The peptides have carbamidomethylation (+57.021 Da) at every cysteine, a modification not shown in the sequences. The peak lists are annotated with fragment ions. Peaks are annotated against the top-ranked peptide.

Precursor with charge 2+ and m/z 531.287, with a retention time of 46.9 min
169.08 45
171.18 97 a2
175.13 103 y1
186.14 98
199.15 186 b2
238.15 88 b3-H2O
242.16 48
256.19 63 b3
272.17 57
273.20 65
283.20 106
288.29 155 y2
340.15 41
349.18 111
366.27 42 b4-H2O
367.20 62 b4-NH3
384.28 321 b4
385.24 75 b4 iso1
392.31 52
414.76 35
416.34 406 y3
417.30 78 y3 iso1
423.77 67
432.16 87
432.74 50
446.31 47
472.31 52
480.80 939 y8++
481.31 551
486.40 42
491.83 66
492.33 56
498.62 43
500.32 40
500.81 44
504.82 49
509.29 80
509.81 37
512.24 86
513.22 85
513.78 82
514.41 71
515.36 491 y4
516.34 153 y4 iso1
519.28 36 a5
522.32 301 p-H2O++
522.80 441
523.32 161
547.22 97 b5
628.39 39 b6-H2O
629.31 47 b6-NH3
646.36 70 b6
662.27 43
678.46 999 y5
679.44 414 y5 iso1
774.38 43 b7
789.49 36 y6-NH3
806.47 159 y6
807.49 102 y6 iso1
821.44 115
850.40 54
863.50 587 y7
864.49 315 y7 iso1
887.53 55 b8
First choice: TPGQYVQIR
Conf.: very strong, 99%
Competing matches: -
Modified residues: none
Explained intensity: 68%
Backbone bonds with an ion: 8 of 8
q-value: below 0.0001
Precursor neutral mass: 1060.559 Da
Order taken from the database: none

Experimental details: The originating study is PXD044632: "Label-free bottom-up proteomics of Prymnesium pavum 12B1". Sampled organism(s): Prymnesium parvum. Sample conditions: strain: 12B1; material: lyophilized cell pellet; extract: tryptic peptides (urea/SDS lysate). Digestion: trypsin. The fragmentation method was CID, and the measurements were made on Orbitrap Fusion. Expect fragment mass errors of up to 0.5 m/z.